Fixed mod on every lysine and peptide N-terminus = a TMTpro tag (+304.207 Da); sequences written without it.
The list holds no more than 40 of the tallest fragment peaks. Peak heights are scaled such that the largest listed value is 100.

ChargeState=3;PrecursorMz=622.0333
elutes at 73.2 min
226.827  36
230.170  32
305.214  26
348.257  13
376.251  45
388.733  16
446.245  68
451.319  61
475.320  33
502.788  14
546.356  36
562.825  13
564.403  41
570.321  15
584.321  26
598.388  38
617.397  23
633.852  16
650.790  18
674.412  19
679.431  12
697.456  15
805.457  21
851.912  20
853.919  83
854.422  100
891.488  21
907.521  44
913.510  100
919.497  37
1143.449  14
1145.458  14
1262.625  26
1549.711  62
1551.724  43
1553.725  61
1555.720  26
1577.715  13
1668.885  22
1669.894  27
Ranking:
  RISDDLYVFK | 99%
Formula: C74[13C]14H140N16[15N]4O23
Monoisotopic mass: 1863.0751 Da
Matched intensity: 22%
Bond coverage: 6 of 9
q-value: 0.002
Peptide ends: one end was not made by the enzyme
Residues the ladder does not order: R1-D4
Annotation:
226.827  36 = ?
230.170  32 = ?
305.214  26 = cleaved tag
348.257  13 = ?
376.251  45 = ?
388.733  16 = b4++
446.245  68 = b5++
451.319  61 = y1+
475.320  33 = ?
502.788  14 = b6++
546.356  36 = ?
562.825  13 = ?
564.403  41 = ?
570.321  15 = ?
584.321  26 = b7++
598.388  38 = y2+
617.397  23 = ?
633.852  16 = b8++
650.790  18 = ?
674.412  19 = ?
679.431  12 = ?
697.456  15 = y3+
805.457  21 = ?
851.912  20 = ?
853.919  83 = ?
854.422  100 = ?
891.488  21 = b5+
907.521  44 = ?
913.510  100 = ?
919.497  37 = ?
1143.449  14 = ?
1145.458  14 = ?
1262.625  26 = ?
1549.711  62 = ?
1551.724  43 = ?
1553.725  61 = ?
1555.720  26 = ?
1577.715  13 = ?
1668.885  22 = ?
1669.894  27 = ?

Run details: The protease here was trypsin. Acquired on Orbitrap Fusion Lumos.